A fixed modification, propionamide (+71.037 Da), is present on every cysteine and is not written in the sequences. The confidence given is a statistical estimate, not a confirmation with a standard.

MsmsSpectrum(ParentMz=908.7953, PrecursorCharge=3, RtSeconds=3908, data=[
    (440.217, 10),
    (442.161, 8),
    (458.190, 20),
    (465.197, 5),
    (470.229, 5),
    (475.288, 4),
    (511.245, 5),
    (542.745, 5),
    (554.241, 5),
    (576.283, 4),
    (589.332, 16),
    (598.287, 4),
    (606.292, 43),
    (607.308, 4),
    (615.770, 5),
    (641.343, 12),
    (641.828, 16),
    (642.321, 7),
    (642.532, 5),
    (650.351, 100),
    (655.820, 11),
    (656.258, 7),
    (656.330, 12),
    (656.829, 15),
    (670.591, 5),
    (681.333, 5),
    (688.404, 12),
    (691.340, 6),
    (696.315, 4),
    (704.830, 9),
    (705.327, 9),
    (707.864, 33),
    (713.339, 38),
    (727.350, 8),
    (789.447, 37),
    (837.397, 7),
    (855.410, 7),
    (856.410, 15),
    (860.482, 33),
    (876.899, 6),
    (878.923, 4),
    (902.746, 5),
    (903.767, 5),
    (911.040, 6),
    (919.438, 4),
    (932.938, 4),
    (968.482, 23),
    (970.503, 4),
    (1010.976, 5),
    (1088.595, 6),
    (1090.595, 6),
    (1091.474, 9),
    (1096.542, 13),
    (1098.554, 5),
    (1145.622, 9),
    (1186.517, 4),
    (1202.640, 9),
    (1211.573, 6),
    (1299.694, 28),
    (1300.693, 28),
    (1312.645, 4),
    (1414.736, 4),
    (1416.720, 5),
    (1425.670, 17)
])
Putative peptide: LLHM[Oxidation]ESQLQDVDPGGDLATVNSQLK
Chance of being right: 0.99
PTMs: oxidation on M4
Molecular formula: C115H190N32O42S
Calculated mass: 2723.3436 Da
Protein match: Spectrin beta chain, non-erythrocytic 4 (SPTBN4, Q9H254)
Peak annotations: {"475.288": "y4", "589.332": "y5", "688.404": "y6", "789.447": "y7", "860.482": "y8", "1088.595": "y10", "1145.622": "y11", "1202.640": "y12", "1299.694": "y13", "650.351": "y13²⁺", "1414.736": "y14", "707.864": "y14²⁺", "727.350": "b6", "855.410": "b7", "968.482": "b8", "1096.542": "b9", "1211.573": "b10", "606.292": "b10²⁺", "655.820": "b11²⁺", "1425.670": "b12", "713.339": "b12²⁺", "932.938": "b17²⁺", "641.343": "y13-H2O²⁺", "641.828": "y13-NH3²⁺", "1098.554": "y21-H2O²⁺", "837.397": "b7-H2O", "704.830": "b12-NH3²⁺", "440.217": "int PGGDL", "458.190": "int QDVD", "705.327": "b12-NH3²⁺+i", "1300.693": "y13+i"}

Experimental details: The specimen is from Homo sapiens. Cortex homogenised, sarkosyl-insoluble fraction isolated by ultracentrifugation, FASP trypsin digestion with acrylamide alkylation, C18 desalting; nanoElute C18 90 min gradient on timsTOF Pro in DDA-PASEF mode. The peptides result from digestion with trypsin. The data come from timsTOF Pro.